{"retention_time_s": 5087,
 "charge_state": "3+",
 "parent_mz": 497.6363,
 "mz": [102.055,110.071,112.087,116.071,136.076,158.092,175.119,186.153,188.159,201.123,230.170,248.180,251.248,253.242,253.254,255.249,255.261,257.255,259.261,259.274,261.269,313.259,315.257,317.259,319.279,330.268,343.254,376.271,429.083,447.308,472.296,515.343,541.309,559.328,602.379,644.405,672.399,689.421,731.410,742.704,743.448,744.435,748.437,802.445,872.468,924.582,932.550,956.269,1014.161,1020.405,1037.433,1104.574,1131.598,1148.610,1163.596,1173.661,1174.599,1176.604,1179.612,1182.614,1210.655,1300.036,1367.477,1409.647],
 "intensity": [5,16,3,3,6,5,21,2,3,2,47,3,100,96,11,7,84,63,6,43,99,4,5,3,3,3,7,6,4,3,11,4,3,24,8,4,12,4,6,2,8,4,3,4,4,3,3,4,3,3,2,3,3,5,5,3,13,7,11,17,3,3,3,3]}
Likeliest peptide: [TMT6plex]-IESLAESK[TMT6plex]R (highly likely)
Formula: C59[13C]8H117N15[15N]2O20; Calculated monoisotopic mass: 1489.8870 Da; Precursor mass error: +0.1 ppm; Intensity explained: 17%; Backbone bonds with an ion: 5 of 8; Source protein: Testicular haploid expressed gene protein-like (MGAL_10B066019, A0A8B6EDU5); Taxon: Mytilus galloprovincialis; Measured neutral mass: 1489.887 Da; Order taken from the database: L4-A5, E6-K8
Fragment annotation:
y1: 175.119
b1: 343.254
b2: 472.296
b3: 559.328
b5: 743.448
y1-17: 158.092
y3-17: 602.379
a1: 315.257
imm E: 102.055
imm R-17: 112.087
intact tag: 230.170

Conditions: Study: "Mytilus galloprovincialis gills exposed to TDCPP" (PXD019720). This one is from Mytilus galloprovincialis. Sample details: run type: fraction series; material: gills; mixed conditions: control, solvent control (acetone) and TDCPP 10 µg/L at 7 and 28 days; extract: high pH reversed-phase peptide fraction; fraction: fraction 5. Protease used: trypsin. Tandem mass spectra were obtained on LTQ Orbitrap Elite.